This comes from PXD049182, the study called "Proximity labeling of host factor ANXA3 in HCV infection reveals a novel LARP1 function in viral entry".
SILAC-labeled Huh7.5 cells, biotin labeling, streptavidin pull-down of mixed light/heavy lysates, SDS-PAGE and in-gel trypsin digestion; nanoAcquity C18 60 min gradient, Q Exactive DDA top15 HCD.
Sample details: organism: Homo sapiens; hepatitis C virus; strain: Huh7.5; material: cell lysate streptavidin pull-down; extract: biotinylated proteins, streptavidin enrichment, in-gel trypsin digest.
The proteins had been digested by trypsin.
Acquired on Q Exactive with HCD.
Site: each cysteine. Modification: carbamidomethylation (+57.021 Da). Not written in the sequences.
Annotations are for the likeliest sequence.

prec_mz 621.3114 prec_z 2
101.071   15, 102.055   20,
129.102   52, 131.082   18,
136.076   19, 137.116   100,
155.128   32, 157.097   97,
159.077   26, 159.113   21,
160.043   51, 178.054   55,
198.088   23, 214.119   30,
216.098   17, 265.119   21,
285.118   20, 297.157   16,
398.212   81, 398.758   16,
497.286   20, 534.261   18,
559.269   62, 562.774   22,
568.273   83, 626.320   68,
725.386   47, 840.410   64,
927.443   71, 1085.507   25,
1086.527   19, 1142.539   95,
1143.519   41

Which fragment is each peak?
- y1 +K(+8.01), 155.128
- y3 +NE, 398.212
- y4 +V, 497.286
- y5 +E, 626.320
- y6 +V, 725.386
- y7 +D, 840.410
- y8 +S, 927.443
- y10 +GT, 1085.507
- y11 +G, 1142.539
- b2 +VG, 157.097
- b3 +G, 214.119
- y1-18, 137.116
- y10-18^2, 534.261
- y11-18^2, 562.774
- b4-18, 297.157
- a2, 129.102
- int GT-28, 131.082
- int GT, 159.077
- int GGT-18, 198.088
- int GGT, 216.098
- imm E, 102.055

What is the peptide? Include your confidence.
#1 VGGTSDVEVNEK(+8.01) [0.99]